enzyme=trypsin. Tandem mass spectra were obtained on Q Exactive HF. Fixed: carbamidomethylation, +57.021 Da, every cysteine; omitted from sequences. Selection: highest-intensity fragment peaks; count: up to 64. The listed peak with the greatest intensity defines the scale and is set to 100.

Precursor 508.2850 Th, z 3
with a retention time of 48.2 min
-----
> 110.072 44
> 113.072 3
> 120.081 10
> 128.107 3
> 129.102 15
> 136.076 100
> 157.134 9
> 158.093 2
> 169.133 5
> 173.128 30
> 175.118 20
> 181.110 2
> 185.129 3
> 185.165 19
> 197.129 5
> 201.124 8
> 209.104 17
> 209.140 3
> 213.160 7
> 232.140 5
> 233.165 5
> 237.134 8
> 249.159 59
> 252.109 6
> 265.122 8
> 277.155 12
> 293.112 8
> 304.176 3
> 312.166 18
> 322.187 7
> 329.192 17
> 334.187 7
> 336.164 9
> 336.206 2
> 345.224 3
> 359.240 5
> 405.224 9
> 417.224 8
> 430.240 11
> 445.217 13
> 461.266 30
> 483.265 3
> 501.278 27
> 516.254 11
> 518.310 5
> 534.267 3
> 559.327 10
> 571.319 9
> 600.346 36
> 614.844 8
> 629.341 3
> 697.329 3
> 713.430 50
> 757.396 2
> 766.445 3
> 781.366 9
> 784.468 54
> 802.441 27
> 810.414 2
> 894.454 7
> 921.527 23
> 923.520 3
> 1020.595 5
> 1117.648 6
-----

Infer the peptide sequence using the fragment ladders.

Converting the precursor at m/z 508.2850 (3+) to neutral mass gives 1521.833 Da.

y ladder as read from the C-terminus, with water plus a proton (19.018) as the base:
y1 175.118: +156.100 = R
y2 232.140: +57.022 = G
y3 329.192: +97.052 = P
y4 430.240: +101.048 = T
y5 501.278: +71.038 = A
y6 600.346: +99.068 = V
y7 713.430: +113.084 = L/I
y8 784.468: +71.038 = A
y9 921.527: +137.059 = H
y10 1020.595: +99.068 = V
y11 1117.648: +97.053 = P
Subtract the last y ion from the whole peptide (MH+): 405.19 = residues left unassigned

The b series is read from the N-terminus and starts from a proton (1.007):
b2 277.155: +276.148 = perhaps L/I + Y (order unknown)
b(n) 810.414: +533.259 = residues left unassigned

The complement of y 1117.648 lies 129.04 from b 277.155: E

Sequence with mass gaps: {276.148}EPVHALVATPGR. L is written for L/I.

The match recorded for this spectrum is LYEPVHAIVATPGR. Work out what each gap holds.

Gap 276.148 -> LY (276.147)
Total: 1521.830 Da calculated, 1521.833 Da from the precursor.

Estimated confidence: 99%
Peak assignments: immonium Y (136.076), a2 (249.159), y8 (784.468), y7 (713.430), immonium H (110.072), y6 (600.346), y9^2 (461.266), y5 (501.278), y9 (921.527), y1 (175.118), internal IV-CO (185.165), y3-NH3 (312.166), internal HA (209.104), y3 (329.192), b2 (277.155), y4 (430.240), y11^2 (559.327), internal PVHA (405.224), internal AI-CO (157.134), internal YE (293.112), y12-H2O^2 (614.844), internal VH (237.134), internal PVH (334.187), internal IV (213.160), internal HAI (322.187), y11 (1117.648), y10 (1020.595), internal PV-CO (169.133), internal PVHAI (518.310), y2 (232.140), internal PV (197.129), y5-H2O (483.265), internal VH-CO (209.140), internal AI (185.129), b7 (810.414), y1-NH3 (158.093), internal HA-CO (181.110)